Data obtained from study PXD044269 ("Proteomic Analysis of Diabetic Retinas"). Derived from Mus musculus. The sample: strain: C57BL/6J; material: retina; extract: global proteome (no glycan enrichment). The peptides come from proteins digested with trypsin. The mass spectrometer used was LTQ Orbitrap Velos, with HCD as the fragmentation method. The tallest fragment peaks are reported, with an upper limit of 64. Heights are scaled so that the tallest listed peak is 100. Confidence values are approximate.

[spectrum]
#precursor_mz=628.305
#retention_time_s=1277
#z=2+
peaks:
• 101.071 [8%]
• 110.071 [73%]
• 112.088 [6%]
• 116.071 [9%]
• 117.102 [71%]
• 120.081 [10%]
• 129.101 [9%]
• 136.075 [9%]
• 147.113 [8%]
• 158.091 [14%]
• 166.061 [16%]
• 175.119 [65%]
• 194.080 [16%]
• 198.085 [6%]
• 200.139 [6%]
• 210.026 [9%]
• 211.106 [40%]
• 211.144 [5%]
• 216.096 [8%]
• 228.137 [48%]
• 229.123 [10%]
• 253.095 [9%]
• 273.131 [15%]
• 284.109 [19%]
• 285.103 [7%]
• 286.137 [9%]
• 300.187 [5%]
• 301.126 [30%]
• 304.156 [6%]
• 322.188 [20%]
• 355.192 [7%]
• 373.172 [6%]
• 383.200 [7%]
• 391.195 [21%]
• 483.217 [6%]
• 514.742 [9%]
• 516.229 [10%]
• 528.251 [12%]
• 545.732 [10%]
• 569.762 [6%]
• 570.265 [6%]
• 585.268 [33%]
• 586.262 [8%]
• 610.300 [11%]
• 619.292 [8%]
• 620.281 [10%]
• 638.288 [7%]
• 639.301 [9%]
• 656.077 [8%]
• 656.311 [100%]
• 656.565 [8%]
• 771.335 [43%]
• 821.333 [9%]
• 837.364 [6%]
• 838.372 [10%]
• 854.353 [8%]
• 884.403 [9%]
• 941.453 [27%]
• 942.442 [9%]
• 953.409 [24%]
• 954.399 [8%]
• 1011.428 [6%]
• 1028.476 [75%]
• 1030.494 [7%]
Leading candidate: VQSGLDAGHSER
Posterior probability: 0.99
Next best: -
PTMs: none; Calculated monoisotopic mass: 1254.5953 Da; Intensity explained: 57%; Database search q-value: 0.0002; Species: Mus musculus; Order taken from the database: V1-Q2, G4-L5
Labelled peaks: immonium Q (101.071), immonium H (110.071), immonium R-NH3 (112.088), y1-NH3 (158.091), y1 (175.119), int QS-H2O (198.085), a2 (200.139), b2-NH3 (211.106), int QS (216.096), b2 (228.137), y2 (304.156), int SGLD (373.172), y3 (391.195), y10(2+) (514.742), y4 (528.251), y11-H2O(2+) (569.762), y11-NH3(2+) (570.265), y5 (585.268), prec-H2O(2+) (619.292), y6-H2O (638.288), y6 (656.311), y7 (771.335), y9 (941.453), y10 (1028.476)